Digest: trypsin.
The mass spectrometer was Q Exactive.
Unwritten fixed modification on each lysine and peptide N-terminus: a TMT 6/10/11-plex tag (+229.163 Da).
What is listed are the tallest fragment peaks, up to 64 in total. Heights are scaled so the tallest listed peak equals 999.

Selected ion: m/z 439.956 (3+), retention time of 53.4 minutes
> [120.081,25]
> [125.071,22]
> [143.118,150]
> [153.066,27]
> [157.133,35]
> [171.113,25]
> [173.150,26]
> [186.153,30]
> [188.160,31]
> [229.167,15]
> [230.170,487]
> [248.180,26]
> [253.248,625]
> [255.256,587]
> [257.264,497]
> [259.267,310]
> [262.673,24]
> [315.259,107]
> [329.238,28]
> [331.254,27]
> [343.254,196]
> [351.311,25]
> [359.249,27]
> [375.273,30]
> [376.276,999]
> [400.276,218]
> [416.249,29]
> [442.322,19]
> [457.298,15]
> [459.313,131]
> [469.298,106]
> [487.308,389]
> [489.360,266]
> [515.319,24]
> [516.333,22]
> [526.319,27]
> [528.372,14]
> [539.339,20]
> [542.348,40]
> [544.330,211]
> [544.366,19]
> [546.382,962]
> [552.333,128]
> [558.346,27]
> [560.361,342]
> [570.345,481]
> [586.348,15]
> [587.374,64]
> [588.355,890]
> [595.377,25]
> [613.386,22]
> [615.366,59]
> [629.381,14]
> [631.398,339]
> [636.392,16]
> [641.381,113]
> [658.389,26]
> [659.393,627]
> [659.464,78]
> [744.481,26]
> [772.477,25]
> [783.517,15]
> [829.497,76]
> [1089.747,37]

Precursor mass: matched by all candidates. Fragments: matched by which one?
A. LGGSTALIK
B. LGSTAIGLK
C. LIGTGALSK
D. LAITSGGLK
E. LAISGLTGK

Option B. Matched b and y ions stand at 7 for A, 11 for B, 2 for C, 6 for D and 2 for E.

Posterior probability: 99%
Explained peaks:
* 143.118 = IG-CO internal
* 171.113 = IG internal
* 230.170 = cleaved tag
* 315.259 = a1
* 343.254 = b1
* 359.249 = y1-NH3
* 376.276 = y1
* 400.276 = b2
* 459.313 = a3
* 469.298 = b3-H2O
* 487.308 = b3
* 489.360 = y2
* 528.372 = y3-H2O
* 546.382 = y3
* 560.361 = a4
* 570.345 = b4-H2O
* 588.355 = b4
* 631.398 = a5
* 641.381 = b5-H2O
* 659.393 = b5
* 659.464 = y4
* 744.481 = a6
* 772.477 = b6
* 829.497 = b7